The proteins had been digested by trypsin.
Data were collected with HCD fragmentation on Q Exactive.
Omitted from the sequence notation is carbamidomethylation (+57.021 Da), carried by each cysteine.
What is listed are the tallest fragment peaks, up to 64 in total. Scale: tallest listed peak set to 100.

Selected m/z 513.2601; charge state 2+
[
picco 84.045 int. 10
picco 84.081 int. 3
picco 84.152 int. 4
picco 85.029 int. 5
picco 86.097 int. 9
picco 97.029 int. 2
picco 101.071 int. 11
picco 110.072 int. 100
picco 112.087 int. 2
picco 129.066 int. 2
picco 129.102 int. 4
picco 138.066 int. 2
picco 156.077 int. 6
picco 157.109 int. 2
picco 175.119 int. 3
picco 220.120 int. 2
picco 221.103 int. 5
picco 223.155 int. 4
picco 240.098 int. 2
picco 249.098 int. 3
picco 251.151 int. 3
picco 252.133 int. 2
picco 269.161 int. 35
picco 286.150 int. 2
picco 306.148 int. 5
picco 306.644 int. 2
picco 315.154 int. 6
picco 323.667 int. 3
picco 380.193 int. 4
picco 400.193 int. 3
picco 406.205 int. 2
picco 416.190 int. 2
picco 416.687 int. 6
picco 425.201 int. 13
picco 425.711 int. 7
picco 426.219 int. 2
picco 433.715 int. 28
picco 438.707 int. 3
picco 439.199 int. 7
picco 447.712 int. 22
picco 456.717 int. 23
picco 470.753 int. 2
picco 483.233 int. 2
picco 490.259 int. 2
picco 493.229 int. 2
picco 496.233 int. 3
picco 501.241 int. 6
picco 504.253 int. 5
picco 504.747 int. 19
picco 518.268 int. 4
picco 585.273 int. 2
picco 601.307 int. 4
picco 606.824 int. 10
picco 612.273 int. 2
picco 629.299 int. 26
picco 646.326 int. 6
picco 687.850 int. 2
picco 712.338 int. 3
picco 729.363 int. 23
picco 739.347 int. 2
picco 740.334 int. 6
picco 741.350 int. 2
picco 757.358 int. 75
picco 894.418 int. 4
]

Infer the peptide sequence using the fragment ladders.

For precursor m/z 513.2601 and charge 2+: neutral mass 1024.506 Da.

b ions read from the N-terminal end; the starting point is a proton (1.007):
b2 286.150: +285.143 = a gap consistent with E + R, or V + W
b3 400.193: +114.043 = N
b4 501.241: +101.048 = T
b5 629.299: +128.058 = Q
b6 757.358: +128.059 = Q
b7 894.418: +137.060 = H
Step from the last b ion to MH+ less water: 113.08 = L/I

Partial sequence: <gap 285.143>NTQQHL. Mass does not tell L from I, so L stands for either.

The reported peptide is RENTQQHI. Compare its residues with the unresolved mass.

RE accounts for the 285.143 gap (calc. 285.144).
Total: 1024.505 Da calculated, 1024.506 Da from the precursor.

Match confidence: 0.99
Peak labels:
y2: 269.161
b2: 286.150
b3: 400.193
b4: 501.241
b5: 629.299
b5++: 315.154
b6: 757.358
b7: 894.418
b7++: 447.712
y2-H2O: 251.151
y3-NH3: 380.193
b4-H2O: 483.233
b5-NH3: 612.273
b5-H2O++: 306.148
b6-H2O: 739.347
b6-NH3: 740.334
b7-H2O++: 438.707
b7-NH3++: 439.199
a5: 601.307
a6: 729.363
parent-H2O++: 504.253
parent-NH3++: 504.747
immonium E-H2O: 84.045
immonium L/I: 86.097
immonium Q: 101.071
immonium H: 110.072
immonium R-NH3: 112.087